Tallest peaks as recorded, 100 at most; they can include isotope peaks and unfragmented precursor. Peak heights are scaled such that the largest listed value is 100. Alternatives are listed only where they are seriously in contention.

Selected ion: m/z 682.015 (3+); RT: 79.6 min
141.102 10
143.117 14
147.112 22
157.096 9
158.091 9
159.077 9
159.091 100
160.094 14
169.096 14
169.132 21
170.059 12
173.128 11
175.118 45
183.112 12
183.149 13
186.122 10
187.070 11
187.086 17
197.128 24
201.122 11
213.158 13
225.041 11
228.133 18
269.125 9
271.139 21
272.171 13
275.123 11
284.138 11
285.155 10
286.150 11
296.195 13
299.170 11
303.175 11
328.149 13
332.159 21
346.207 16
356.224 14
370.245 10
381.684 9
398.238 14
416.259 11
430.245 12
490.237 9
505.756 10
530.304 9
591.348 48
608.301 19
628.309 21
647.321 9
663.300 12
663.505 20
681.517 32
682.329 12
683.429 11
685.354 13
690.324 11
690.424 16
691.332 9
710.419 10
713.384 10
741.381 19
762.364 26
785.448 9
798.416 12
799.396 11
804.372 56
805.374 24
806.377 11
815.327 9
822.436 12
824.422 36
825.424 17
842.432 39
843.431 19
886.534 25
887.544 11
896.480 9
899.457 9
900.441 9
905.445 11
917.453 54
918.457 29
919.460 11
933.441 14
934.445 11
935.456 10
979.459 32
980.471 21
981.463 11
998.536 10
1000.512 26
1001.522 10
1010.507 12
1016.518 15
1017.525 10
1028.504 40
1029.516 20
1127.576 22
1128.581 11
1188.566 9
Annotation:
* 175.118 = y1 +R
* 303.175 = y2 +Q
* 416.259 = y3 +L
* 530.304 = y4 +N
* 690.324 = y5 +C[+57.0215]
* 804.372 = y6 +N
* 917.453 = y7 +I
* 1016.518 = y8 +V
* 286.150 = b2 +ER
* 628.309 = b5 +LDN
* 741.381 = b6 +L
* 842.432 = b7 +T
* 1028.504 = b8 +W
* 1127.576 = b9 +V
* 158.091 = y1-NH3
* 900.441 = y7-NH3
* 269.125 = b2-NH3
* 824.422 = b7-H2O
* 1010.507 = b8-H2O
* 505.756 = b8-H2O²⁺
* 713.384 = a6
* 1000.512 = a8
* 159.091 = immonium W
* 160.094 = immonium W 13C
* 691.332 = y5 13C
* 805.374 = y6 13C
* 806.377 = y6 13C2
* 825.424 = b7-H2O 13C
* 843.431 = b7 13C
* 918.457 = y7 13C
* 919.460 = y7 13C2
* 1001.522 = a8 13C
* 1017.525 = y8 13C
* 1029.516 = b8 13C
* 1128.581 = b9 13C
Candidate peptides:
#1 ERLDNLTWVINC[+57.0215]NLQR - 0.99
Modifications: carbamidomethylation on C12
Protein match: Pyruvate dehydrogenase E1 component (pdhA, A0A0K2GIK6)
Residues: 253-268
Organism: Nitrospira moscoviensis
Observed mass: 2043.023 Da
Order taken from the database: E1-R2, L3-N5

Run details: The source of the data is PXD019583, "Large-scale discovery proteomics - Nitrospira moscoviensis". Species of origin: Nitrospira moscoviensis. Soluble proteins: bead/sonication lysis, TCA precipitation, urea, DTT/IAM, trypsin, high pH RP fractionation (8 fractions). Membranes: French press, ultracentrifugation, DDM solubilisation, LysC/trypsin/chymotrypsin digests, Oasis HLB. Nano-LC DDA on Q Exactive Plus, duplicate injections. Recorded for this sample: run type: fraction series; strain: M-1; genome: NZ_CP011801.1; material: cells; medium: NOB mineral salts medium with nitrite; setting: membrane bioreactor, steady state; extract: soluble protein fraction, high pH reversed-phase fractionated; fraction: high pH fraction 6. Protein digestion was performed with trypsin.